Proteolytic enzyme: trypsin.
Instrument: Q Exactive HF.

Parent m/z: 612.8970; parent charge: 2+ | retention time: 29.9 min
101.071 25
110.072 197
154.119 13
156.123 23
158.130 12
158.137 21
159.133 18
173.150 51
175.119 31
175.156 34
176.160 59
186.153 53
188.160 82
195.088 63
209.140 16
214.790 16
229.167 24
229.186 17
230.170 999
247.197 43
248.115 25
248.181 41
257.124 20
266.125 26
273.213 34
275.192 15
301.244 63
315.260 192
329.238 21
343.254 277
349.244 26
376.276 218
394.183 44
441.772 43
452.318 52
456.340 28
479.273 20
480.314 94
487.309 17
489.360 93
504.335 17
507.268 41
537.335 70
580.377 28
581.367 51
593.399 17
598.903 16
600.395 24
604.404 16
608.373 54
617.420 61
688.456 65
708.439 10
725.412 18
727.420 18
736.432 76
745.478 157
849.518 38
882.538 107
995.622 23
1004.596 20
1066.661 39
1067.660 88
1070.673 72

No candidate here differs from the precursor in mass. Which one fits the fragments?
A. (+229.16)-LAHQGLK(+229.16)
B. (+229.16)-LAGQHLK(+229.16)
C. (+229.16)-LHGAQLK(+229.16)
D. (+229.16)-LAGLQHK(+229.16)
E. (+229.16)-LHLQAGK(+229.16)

(+229.16)-LHGAQLK(+229.16) (C).

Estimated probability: 99%
Identified fragments:
- 101.071: imm Q
- 110.072: imm H
- 195.088: int(HG)
- 230.170: tag ion
- 257.124: int(GAQ)
- 266.125: int(HGA)
- 315.260: a1
- 343.254: b1
- 376.276: y1
- 394.183: int(HGAQ)
- 441.772: y6^2
- 452.318: a2
- 480.314: b2
- 489.360: y2
- 537.335: b3
- 580.377: a4
- 600.395: y3-NH3
- 608.373: b4
- 617.420: y3
- 688.456: y4
- 708.439: a5
- 736.432: b5
- 745.478: y5
- 849.518: b6
- 882.538: y6